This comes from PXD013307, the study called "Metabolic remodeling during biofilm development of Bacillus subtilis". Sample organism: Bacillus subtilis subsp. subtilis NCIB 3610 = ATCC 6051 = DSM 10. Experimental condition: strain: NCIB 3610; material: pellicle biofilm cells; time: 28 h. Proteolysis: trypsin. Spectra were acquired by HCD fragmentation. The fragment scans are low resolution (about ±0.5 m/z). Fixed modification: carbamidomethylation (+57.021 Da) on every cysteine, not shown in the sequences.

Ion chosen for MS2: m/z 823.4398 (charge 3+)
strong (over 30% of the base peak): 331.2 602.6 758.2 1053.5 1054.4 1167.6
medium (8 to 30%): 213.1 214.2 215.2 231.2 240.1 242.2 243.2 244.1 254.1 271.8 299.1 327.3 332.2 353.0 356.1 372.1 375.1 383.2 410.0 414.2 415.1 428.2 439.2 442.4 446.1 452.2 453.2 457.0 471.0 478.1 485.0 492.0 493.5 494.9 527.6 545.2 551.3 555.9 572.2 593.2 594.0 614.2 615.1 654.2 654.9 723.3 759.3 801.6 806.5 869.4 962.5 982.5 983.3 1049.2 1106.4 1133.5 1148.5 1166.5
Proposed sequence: ALLEEEK(+70.04)VAIVPGSGFGSPENVR - fairly confident
Calculated mass: 2467.2959 Da | Error: +0.7 ppm | Cleavages seen: 9 of 22 | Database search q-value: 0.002 | Taxon: Bacillus subtilis
Fragment matches:
b7²⁺	442.4
y12²⁺	602.6
y5	614.2
y7	758.2
y7 iso1	759.3
y9	962.5
b8	982.5
b9	1053.5
y11	1106.4
b10	1166.5